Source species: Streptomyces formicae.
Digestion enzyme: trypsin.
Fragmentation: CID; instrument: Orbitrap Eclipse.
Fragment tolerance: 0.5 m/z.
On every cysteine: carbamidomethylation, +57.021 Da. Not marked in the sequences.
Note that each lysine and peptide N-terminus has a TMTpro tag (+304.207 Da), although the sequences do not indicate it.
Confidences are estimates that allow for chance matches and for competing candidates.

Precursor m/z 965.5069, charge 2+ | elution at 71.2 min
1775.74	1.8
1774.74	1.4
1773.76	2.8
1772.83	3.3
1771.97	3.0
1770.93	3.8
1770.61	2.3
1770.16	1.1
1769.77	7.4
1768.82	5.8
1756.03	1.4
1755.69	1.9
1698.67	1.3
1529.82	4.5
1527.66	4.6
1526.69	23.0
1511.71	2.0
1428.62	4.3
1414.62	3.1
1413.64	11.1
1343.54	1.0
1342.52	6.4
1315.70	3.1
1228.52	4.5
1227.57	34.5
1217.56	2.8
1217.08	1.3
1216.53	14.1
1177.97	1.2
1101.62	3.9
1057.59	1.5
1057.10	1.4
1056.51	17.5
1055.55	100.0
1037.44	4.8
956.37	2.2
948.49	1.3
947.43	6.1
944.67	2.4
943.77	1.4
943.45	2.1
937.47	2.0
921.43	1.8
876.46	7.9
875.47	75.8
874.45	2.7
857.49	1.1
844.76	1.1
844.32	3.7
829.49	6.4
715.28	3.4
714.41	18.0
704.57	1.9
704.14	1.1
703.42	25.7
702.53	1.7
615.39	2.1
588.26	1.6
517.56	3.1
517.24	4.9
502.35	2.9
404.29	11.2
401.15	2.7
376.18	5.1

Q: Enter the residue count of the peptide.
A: Length: 15 residues.

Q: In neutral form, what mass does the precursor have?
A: Take the m/z, subtract 1.00728, multiply what remains by 2, and you get 1928.999 Da.

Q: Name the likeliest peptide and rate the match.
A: VIADGDPEDVLTPER
P(correct): 0.99

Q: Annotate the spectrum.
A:
376.18 → a1
401.15 → y3
404.29 → b1
502.35 → y4
517.24 → b2
615.39 → y5
703.42 → b4
714.41 → y6
715.28 → y6 M+1
829.49 → y7
857.49 → b6-H2O
875.47 → b6
876.46 → b6 M+1
1037.44 → y9-H2O
1055.55 → y9
1056.51 → y9 M+1
1101.62 → b8
1216.53 → b9
1227.57 → y11
1228.52 → y11 M+1
1315.70 → b10
1342.52 → y12
1343.54 → y12 M+1
1413.64 → y13
1414.62 → y13 M+1
1428.62 → b11
1526.69 → y14
1527.66 → y14 M+1
1529.82 → b12

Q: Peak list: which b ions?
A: b1, b2, b4, b6, b8, b9, b10, b11 and b12.

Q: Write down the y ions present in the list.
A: y3, y4, y5, y6, y7, y9, y11, y12, y13 and y14.

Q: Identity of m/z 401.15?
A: m/z 401.15: y3, the last 3 residues (PER), charge 1+.